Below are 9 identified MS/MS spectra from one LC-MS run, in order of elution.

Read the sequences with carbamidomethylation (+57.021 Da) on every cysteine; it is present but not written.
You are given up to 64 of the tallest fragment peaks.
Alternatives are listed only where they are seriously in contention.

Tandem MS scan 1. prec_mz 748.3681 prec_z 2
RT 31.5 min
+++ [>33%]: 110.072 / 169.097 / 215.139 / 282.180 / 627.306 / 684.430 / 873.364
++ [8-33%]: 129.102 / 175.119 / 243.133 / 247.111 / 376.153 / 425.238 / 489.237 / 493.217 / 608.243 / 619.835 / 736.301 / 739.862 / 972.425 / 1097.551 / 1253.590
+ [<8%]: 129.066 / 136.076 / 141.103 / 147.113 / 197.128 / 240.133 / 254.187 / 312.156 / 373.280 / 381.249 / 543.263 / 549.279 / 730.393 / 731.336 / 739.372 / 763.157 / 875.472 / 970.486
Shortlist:
* EIPAIVHQDGTCR	0.99
Calculated mass: 1494.7249 Da
Bonds covered: 8 of 12
Annotation: 110.072 imm(H), 141.103 internal PA-CO, 169.097 internal PA, 175.119 y1, 215.139 a2, 243.133 b2, 282.180 internal IPA, 381.249 internal PAIV, 493.217 y4, 543.263 y9 2+, 608.243 y5, 627.306 y11 2+, 736.301 y6, 739.372 p-H2O 2+, 739.862 p-NH3 2+, 873.364 y7, 972.425 y8, 1253.590 y11

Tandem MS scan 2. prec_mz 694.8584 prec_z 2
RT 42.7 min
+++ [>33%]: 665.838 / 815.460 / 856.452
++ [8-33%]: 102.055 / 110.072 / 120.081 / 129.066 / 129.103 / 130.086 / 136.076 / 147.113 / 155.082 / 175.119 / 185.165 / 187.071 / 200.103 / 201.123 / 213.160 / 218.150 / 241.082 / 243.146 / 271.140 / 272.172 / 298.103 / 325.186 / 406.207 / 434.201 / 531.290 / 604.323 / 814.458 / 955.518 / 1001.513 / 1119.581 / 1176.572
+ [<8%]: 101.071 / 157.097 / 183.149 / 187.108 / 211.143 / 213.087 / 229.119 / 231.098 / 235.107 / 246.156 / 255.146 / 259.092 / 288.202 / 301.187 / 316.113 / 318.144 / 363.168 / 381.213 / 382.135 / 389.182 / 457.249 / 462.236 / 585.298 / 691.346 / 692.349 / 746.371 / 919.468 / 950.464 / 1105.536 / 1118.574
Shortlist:
* AGAAYVPLDSTAPR	0.90
Calculated mass: 1387.7096 Da
Bonds covered: 8 of 13
Annotation: 101.071 a2, 129.066 b2, 136.076 imm(Y), 175.119 y1, 200.103 b3, 243.146 a4, 255.146 y2-NH3, 271.140 b4, 272.172 y2, 363.168 internal GAAY, 406.207 a5, 434.201 b5, 531.290 y5, 856.452 y8, 955.518 y9

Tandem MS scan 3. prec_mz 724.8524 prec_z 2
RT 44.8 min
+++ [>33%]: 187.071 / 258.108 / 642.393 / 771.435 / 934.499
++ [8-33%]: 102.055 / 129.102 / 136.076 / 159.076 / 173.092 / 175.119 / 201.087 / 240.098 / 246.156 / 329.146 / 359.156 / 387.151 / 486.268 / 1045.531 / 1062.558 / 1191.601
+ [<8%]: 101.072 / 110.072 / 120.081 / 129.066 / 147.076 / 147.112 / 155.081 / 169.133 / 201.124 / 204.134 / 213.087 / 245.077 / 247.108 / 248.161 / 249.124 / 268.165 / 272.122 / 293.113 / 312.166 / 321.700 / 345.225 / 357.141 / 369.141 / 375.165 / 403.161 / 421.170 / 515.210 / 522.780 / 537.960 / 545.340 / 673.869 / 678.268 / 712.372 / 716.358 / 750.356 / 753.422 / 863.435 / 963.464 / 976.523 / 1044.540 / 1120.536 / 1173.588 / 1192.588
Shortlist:
* DAAEQYEPSLVAR	0.99
Calculated mass: 1447.6943 Da
Bonds covered: 10 of 12
Annotation: 101.072 imm(Q), 102.055 imm(E), 136.076 imm(Y), 159.076 a2, 173.092 internal AE-CO, 175.119 y1, 187.071 b2, 201.087 internal AE, 201.124 internal SL, 240.098 b3-H2O, 246.156 y2, 258.108 b3, 272.122 internal AAE, 293.113 internal YE, 321.700 y6 2+, 329.146 internal AEQ, 345.225 y3, 359.156 a4, 369.141 b4-H2O, 387.151 b4, 403.161 internal EQY-H2O, 421.170 internal EQY, 515.210 b5, 522.780 y9-H2O 2+, 545.340 y5, 642.393 y6, 678.268 b6, 753.422 y7-H2O, 771.435 y7, 934.499 y8, 1044.540 y9-H2O, 1045.531 y9-NH3, 1062.558 y9, 1173.588 y10-H2O, 1191.601 y10

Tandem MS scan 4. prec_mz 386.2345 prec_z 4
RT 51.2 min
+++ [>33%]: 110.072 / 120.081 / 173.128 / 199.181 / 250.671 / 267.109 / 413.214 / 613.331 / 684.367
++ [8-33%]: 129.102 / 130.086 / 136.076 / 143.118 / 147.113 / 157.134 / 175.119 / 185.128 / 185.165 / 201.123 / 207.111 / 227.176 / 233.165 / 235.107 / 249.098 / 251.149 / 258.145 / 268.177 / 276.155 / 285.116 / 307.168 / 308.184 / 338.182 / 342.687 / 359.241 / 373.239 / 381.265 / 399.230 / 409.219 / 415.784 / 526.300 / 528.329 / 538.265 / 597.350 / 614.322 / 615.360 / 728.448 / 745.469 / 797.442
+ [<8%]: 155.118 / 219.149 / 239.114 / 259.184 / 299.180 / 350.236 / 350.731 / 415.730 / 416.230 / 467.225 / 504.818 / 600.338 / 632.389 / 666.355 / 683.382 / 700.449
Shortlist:
* KRLFSLLASIHEK	0.99
Calculated mass: 1540.9089 Da
Bonds covered: 8 of 12
Annotation: 110.072 imm(H), 120.081 imm(F), 129.102 y1-H2O, 130.086 y1-NH3, 147.113 y1, 157.134 internal LA-CO, 173.128 internal SL-CO, 185.128 internal LA, 199.181 internal LL-CO, 201.123 internal SL, 207.111 y3 2+, 227.176 internal LL, 235.107 internal FS, 239.114 internal HE-CO, 249.098 internal HE-H2O, 251.149 internal IH, 258.145 y2-H2O, 267.109 internal HE, 268.177 b2-NH3, 276.155 y2, 307.168 y5 2+, 308.184 b5-NH3 2+, 338.182 internal SIH, 342.687 y6 2+, 373.239 b6 2+, 381.265 b3-NH3, 399.230 y7 2+, 409.219 internal ASIH, 413.214 y3, 467.225 internal SIHE, 526.300 y4, 528.329 b4-NH3, 613.331 y5, 615.360 b5-NH3, 632.389 b5, 666.355 y6-H2O, 684.367 y6, 728.448 b6-NH3, 745.469 b6, 797.442 y7

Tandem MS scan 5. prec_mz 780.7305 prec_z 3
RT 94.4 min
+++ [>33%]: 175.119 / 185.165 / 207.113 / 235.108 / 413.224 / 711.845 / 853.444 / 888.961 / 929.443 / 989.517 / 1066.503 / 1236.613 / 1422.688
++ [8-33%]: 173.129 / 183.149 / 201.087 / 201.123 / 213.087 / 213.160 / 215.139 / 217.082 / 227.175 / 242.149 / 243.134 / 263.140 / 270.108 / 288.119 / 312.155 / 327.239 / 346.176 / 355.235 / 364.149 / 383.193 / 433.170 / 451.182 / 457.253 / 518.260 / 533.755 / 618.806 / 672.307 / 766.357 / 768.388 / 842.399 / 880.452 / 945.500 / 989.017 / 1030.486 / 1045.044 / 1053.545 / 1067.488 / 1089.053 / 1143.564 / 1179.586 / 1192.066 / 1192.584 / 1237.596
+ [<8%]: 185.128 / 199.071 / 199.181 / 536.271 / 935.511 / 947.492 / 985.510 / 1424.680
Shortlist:
* YAESLAGLIWGLHSGLSGDTHR	0.99
Calculated mass: 2339.1658 Da
Bonds covered: 15 of 21
Annotation: 173.129 internal SL-CO, 175.119 y1, 185.128 internal LA, 199.071 internal ES-H2O, 199.181 internal LI-CO, 201.087 internal AE, 201.123 internal SL, 207.113 y3 2+, 217.082 internal ES, 227.175 internal LI, 235.108 b2, 242.149 internal LAG, 270.108 internal AES-H2O, 288.119 internal AES, 355.235 internal LAGL, 364.149 b3, 413.224 y3, 433.170 b4-H2O, 451.182 b4, 533.755 y10 2+, 618.806 y12 2+, 672.307 y6, 711.845 y13 2+, 768.388 y14 2+, 853.444 y16 2+, 880.452 y17-NH3 2+, 888.961 y17 2+, 929.443 y9, 945.500 y18 2+, 989.017 y19 2+, 989.517 y19 2+ iso1, 1053.545 y20 2+, 1066.503 y10, 1089.053 y21 2+, 1179.586 y11, 1236.613 y12, 1422.688 y13

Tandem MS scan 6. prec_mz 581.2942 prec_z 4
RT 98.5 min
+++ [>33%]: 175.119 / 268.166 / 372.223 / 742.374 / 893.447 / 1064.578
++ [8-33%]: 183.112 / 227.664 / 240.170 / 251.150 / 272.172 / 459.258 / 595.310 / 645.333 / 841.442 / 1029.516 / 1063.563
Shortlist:
* LDLFHLQEEAPGMVFWHPR	0.90
Calculated mass: 2321.1415 Da
Bonds covered: 6 of 18
Annotation: 175.119 y1, 272.172 y2, 595.310 y4, 742.374 y5, 841.442 y6, 1029.516 y8

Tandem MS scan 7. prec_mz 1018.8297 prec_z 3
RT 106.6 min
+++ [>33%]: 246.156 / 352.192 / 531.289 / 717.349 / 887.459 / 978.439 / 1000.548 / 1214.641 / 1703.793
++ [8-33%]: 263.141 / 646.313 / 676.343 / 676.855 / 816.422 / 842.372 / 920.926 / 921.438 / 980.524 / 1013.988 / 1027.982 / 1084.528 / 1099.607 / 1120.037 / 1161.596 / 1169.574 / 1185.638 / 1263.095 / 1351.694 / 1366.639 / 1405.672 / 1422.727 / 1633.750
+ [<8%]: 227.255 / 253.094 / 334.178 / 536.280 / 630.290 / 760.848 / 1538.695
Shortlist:
* GSGQSGRPDGGFSLESLAHDVLAVADAVDAR	0.90
Calculated mass: 3053.4803 Da
Bonds covered: 13 of 30
Annotation: 246.156 y2, 253.094 internal HD, 531.289 y5, 630.290 b7, 646.313 y6, 676.343 y13 2+, 717.349 y7, 816.422 y8, 842.372 b9, 887.459 y9, 920.926 b19 2+, 978.439 b20 2+, 1000.548 y10, 1027.982 b21 2+, 1084.528 b22 2+, 1099.607 y11, 1120.037 b23 2+, 1169.574 b24 2+, 1214.641 y12, 1351.694 y13, 1422.727 y14, 1703.793 b18

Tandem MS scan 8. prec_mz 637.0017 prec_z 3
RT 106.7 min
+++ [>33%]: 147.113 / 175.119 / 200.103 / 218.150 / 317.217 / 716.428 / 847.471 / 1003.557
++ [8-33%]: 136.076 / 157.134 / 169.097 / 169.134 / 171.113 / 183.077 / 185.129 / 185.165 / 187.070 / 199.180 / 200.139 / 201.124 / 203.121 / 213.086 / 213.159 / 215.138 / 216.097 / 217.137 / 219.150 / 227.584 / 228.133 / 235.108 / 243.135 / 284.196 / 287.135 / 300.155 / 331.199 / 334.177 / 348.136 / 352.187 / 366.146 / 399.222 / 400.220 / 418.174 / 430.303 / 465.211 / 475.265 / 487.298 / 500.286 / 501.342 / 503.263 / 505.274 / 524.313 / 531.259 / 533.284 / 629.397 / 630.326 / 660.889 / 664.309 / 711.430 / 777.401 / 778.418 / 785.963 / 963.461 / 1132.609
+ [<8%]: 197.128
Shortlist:
* AQMSFVLEGVMSQALVAK	0.99
Calculated mass: 1907.9849 Da
Bonds covered: 14 of 17
Annotation: 147.113 y1, 157.134 internal AL-CO, 171.113 internal VA, 183.077 b2-NH3, 185.129 internal AL, 185.165 internal VL-CO, 187.070 internal EG, 200.103 b2, 200.139 y2-H2O, 201.124 y2-NH3, 213.159 internal VL, 215.138 internal LE-CO, 216.097 internal SQ, 218.150 y2, 235.108 internal SF, 243.135 internal LE, 284.196 internal ALV, 287.135 internal SQA, 300.155 internal LEG, 317.217 y3, 334.177 internal SFV, 348.136 internal MSF-H2O, 366.146 internal MSF, 399.222 internal VLEG, 400.220 internal SQAL, 418.174 b4, 430.303 y4, 501.342 y5, 629.397 y6, 664.309 b6, 716.428 y7, 777.401 b7, 847.471 y8, 963.461 b9, 1003.557 y10, 1132.609 y11

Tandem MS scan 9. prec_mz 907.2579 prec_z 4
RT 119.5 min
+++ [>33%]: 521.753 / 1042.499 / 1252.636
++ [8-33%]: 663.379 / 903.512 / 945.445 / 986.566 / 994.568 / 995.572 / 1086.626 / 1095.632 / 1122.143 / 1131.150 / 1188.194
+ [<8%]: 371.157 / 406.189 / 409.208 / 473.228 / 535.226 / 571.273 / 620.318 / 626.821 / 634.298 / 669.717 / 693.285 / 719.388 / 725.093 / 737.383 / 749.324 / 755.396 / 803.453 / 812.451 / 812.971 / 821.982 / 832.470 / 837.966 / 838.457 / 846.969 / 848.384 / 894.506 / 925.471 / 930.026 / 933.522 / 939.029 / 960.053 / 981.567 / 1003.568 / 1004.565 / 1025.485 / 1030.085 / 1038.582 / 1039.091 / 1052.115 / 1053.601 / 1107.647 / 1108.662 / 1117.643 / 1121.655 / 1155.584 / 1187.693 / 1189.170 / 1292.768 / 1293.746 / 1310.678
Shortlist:
* ALPGSETVKLPVLHSLFSLISALPLPPVDVEACR	0.90
Calculated mass: 3624.9953 Da
Bonds covered: 15 of 33
Annotation: 371.157 internal PGSE, 406.189 y3, 409.208 internal PPVD, 473.228 y8 2+, 521.753 y9 2+, 535.226 y4, 571.273 internal PGSETV, 626.821 y11 2+, 634.298 y5, 737.383 b8-H2O, 749.324 y6, 755.396 b8, 812.971 b16-H2O 2+, 821.982 b16 2+, 930.026 b18-H2O 2+, 939.029 b18 2+, 945.445 y8, 986.566 b19-H2O 2+, 995.572 b19 2+, 1042.499 y9, 1052.115 b20 2+, 1086.626 b21-H2O 2+, 1095.632 b21 2+, 1122.143 b22-H2O 2+, 1131.150 b22 2+, 1155.584 y10, 1187.693 b23 2+, 1188.194 b23 2+ iso1, 1252.636 y11, 1292.768 b25 2+

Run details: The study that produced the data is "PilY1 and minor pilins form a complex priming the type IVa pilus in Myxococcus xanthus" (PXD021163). Sample species: Myxococcus xanthus DK 1622. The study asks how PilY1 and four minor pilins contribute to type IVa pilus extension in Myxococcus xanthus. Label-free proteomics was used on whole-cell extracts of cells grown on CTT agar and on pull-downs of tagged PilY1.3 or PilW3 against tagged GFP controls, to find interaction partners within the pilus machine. Experimental condition: strain: DK1622 derivative. The digesting enzyme was trypsin. Data were collected on Q Exactive.